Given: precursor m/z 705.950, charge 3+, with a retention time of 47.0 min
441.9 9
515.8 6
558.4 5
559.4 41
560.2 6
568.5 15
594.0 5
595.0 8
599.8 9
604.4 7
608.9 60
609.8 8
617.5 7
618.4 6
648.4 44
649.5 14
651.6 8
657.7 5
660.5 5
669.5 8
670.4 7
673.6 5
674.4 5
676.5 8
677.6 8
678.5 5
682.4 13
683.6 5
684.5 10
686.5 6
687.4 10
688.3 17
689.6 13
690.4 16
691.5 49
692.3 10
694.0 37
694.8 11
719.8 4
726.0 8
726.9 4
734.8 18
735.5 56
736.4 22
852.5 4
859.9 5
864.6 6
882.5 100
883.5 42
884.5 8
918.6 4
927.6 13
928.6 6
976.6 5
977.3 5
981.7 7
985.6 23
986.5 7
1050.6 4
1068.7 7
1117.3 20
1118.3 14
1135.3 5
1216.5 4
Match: FDSNEEDSASVFSPSFGLK plus an iron(III) ion in place of three protons (+52.911 Da), site not determined - 40%
Measured neutral mass: 2114.828 Da
Explained peaks:
- y8++, 441.9
- b10-H2O++, 559.4
- b10++, 568.5
- b11-H2O++, 608.9
- y6, 648.4
- y6 M+1, 649.5
- b12-H2O++, 682.4
- b12++, 691.5
- b13++, 734.8
- y7, 735.5
- y7 M+1, 736.4
- y8-H2O, 864.6
- y8, 882.5
- y8 M+1, 883.5
- y17++, 927.6
- b8, 977.3
- y9, 981.7
- b18++, 985.6
- y10, 1068.7
- b10-H2O, 1117.3
- b10-H2O M+1, 1118.3
- b10, 1135.3

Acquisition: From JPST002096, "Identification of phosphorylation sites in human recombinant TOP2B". Biological source: Homo sapiens. The protease here was trypsin. The spectra were recorded with CID fragmentation. MS2 resolution: low (0.5 m/z tolerance).